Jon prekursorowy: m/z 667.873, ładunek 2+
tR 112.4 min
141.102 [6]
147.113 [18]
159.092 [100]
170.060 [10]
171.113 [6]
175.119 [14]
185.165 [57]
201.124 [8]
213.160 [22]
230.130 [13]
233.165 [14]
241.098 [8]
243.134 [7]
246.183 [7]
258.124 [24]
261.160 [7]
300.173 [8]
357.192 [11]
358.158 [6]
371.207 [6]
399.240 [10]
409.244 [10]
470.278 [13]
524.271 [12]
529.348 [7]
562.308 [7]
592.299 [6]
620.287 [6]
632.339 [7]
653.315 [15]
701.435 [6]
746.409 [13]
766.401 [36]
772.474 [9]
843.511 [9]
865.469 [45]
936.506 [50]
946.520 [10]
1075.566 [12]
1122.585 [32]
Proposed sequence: VLWAVLEDYVK
Conf.: 99%
Could also be: none
Elemental formula: C65H99N13O17 | Theoretical neutral mass: 1333.7282 Da | Bonds covered: 9 of 10 | Neutral mass: 1333.731 Da | Order not shown by the fragments: V1-L2
Explained peaks:
141.102 [6] <unknown>
147.113 [18] <y1+>
159.092 [100] <imm(W)>
170.060 [10] <unknown>
171.113 [6] <internal-AV>
175.119 [14] <unknown>
185.165 [57] <a2+>
201.124 [8] <unknown>
213.160 [22] <b2+>
230.130 [13] <internal-WA-CO>
233.165 [14] <unknown>
241.098 [8] <unknown>
243.134 [7] <internal-LE>
246.183 [7] <y2+>
258.124 [24] <internal-WA>
261.160 [7] <unknown>
300.173 [8] <internal-LW>
357.192 [11] <internal-WAV>
358.158 [6] <unknown>
371.207 [6] <internal-LWA>
399.240 [10] <b3+>
409.244 [10] <y3+>
470.278 [13] <b4+>
524.271 [12] <y4+>
529.348 [7] <unknown>
562.308 [7] <unknown>
592.299 [6] <unknown>
620.287 [6] <unknown>
632.339 [7] <unknown>
653.315 [15] <y5+>
701.435 [6] <unknown>
746.409 [13] <unknown>
766.401 [36] <y6+>
772.474 [9] <unknown>
843.511 [9] <unknown>
865.469 [45] <y7+>
936.506 [50] <y8+>
946.520 [10] <unknown>
1075.566 [12] <unknown>
1122.585 [32] <y9+>
Probably mixed in: ITVNEFGTEAVAATAGILAR [z=3] - 175.12: y1+; 529.35: y5+; 701.44: y7+; 772.47: y8+; 843.51: y9+

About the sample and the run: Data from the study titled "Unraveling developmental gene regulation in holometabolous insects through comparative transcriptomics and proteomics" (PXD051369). This one is from Bombyx mori. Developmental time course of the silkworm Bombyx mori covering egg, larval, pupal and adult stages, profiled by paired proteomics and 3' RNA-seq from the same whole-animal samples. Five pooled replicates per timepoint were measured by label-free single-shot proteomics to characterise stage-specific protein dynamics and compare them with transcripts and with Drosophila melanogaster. Experimental condition: material: whole animal; time: pupa, day 3 post-pupation; stage: pupa. Proteolytic enzyme: trypsin. Which instrument and fragmentation? Orbitrap Exploris 480 and HCD.